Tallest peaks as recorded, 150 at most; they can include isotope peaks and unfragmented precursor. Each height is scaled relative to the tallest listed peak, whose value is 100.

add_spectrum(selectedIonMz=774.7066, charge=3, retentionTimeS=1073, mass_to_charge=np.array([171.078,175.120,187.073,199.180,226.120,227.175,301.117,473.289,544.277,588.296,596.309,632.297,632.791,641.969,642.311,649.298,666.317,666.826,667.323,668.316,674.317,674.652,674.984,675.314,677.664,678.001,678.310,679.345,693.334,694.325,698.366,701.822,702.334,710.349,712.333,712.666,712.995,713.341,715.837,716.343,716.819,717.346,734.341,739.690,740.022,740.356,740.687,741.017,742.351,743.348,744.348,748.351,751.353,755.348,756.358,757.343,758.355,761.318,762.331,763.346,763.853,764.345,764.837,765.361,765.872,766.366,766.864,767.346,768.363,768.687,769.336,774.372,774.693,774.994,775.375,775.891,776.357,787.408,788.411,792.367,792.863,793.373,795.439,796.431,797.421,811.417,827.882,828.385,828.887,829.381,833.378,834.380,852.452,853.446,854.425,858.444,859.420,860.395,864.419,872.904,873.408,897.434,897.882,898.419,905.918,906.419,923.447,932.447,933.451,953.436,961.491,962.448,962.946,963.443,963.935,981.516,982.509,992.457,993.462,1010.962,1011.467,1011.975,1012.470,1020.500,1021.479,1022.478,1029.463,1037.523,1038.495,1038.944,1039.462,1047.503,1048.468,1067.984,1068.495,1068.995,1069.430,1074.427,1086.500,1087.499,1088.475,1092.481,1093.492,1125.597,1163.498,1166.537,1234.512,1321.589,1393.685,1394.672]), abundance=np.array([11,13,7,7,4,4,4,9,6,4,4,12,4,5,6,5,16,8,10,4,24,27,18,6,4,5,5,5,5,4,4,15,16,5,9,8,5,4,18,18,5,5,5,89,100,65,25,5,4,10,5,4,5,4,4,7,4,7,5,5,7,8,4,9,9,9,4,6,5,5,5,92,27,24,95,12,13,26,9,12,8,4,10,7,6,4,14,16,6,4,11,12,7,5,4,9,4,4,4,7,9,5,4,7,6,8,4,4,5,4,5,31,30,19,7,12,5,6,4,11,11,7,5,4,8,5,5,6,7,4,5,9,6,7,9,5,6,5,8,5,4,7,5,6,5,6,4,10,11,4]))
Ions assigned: [(175.120, "y1 +R"), (473.289, "y4 +VAQ"), (787.408, "y7 +AQD"), (858.444, "y8 +A"), (1068.495, "y19²⁺"), (187.073, "b2 +AD"), (761.318, "b7"), (1092.481, "b10 +PYA"), (1163.498, "b11 +A"), (768.363, "b14²⁺ +M[+57.0215]LA"), (698.366, "y6-H2O"), (859.420, "y16-H2O²⁺"), (768.687, "parent-H2O³⁺"), (788.411, "y7+i"), (1068.995, "y19²⁺+i"), (1093.492, "b10+i")]
Candidates:
- ADRDESSPYAAM[+57.0215]LAAQDVAQR (0.40)
Neutral mass: 2321.098 Da

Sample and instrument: Material from Homo sapiens was analysed. Sample conditions: material: kidney biopsy, formalin-fixed paraffin-embedded; clinical group: focal segmental glomerulosclerosis (children). Enzymatic digestion was performed using trypsin. The measurements used Q Exactive HF as the mass spectrometer and HCD for fragmentation.